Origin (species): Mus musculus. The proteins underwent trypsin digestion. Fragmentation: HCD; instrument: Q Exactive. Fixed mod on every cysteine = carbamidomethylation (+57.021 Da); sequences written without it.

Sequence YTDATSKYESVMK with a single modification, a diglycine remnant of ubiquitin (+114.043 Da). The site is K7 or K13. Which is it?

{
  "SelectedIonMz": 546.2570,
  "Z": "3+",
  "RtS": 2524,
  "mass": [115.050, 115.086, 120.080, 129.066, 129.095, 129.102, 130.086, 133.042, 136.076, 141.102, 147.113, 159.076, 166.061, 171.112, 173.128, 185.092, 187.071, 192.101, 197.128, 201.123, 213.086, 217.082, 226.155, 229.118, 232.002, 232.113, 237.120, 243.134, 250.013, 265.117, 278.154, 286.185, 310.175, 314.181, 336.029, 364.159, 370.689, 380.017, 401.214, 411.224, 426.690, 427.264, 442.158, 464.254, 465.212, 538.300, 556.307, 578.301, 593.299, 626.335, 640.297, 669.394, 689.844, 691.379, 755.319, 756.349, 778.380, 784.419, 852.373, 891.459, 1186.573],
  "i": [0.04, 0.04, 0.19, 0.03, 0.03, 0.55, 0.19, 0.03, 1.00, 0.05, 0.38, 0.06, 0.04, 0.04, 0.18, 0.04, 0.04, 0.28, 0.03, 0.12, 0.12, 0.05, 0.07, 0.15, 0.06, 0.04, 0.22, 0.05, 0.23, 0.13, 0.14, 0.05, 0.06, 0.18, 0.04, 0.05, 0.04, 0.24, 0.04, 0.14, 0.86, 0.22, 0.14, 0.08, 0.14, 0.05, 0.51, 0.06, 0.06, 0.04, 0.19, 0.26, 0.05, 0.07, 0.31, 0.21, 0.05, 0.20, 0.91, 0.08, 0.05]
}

The fragment evidence, y1 at 147.113, y2 at 278.154 and y6 at 756.349, agrees with K7 but not with K13. Modified at K7: YTDATSK(+114.04)YESVMK.

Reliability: 99%
Peak annotations: 129.102: y1-H2O, 130.086: y1-NH3, 136.076: Y immonium, 147.113: y1, 237.120: a2, 265.117: b2, 278.154: y2, 464.254: y4, 593.299: y5, 756.349: y6, 1186.573: y9